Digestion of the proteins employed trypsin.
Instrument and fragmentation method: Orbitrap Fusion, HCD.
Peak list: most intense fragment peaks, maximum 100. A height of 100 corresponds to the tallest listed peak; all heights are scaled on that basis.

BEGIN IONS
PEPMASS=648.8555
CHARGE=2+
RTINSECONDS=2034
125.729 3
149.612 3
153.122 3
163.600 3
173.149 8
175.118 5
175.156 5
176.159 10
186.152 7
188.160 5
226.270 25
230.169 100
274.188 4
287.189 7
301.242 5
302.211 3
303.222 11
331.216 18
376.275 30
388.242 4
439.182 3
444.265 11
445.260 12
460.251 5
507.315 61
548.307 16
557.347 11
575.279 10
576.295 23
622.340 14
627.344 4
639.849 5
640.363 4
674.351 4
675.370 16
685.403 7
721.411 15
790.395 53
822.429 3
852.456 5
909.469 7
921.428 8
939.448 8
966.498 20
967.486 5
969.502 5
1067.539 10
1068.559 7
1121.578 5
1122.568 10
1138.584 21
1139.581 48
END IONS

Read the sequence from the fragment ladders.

With a charge of 2+, the precursor at m/z 648.8555 amounts to 1295.696 Da as a neutral molecule.

y ions, from the C-terminus, starting at water plus a proton (19.018):
y1 376.275: +357.257 = K(+229.16)
y2 507.315: +131.040 = M
y3 622.340: +115.025 = D
y4 721.411: +99.071 = V
y5 852.456: +131.045 = M
y6 909.469: +57.013 = G
y7 966.498: +57.029 = G
Gap between the last y ion and the whole peptide (MH+): 330.21 = T with the terminal +229.16

The b-ion series, read from the N-terminus, with a start of 1.007 (one proton):
b1 331.216: +330.209 = T with the terminal +229.16
b2 388.242: +57.026 = G
b3 445.260: +57.018 = G
b4 576.295: +131.035 = M
b5 675.370: +99.075 = V
b6 790.395: +115.025 = D
b7 921.428: +131.033 = M
The gap from the last b ion to the whole peptide (MH+, less water) is 357.27, which corresponds to K(+229.16)

Peptide: (+229.16)-TGGMVDMK(+229.16) | calculated mass: 1295.698 Da.

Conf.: 99%
Marked peaks: [(230.169, "tag ion"), (303.222, "a1"), (331.216, "b1"), (376.275, "y1"), (388.242, "b2"), (445.260, "b3"), (507.315, "y2"), (548.307, "a4"), (576.295, "b4"), (622.340, "y3"), (639.849, "parent-H2O++"), (675.370, "b5"), (721.411, "y4"), (790.395, "b6"), (852.456, "y5"), (909.469, "y6"), (921.428, "b7"), (966.498, "y7")]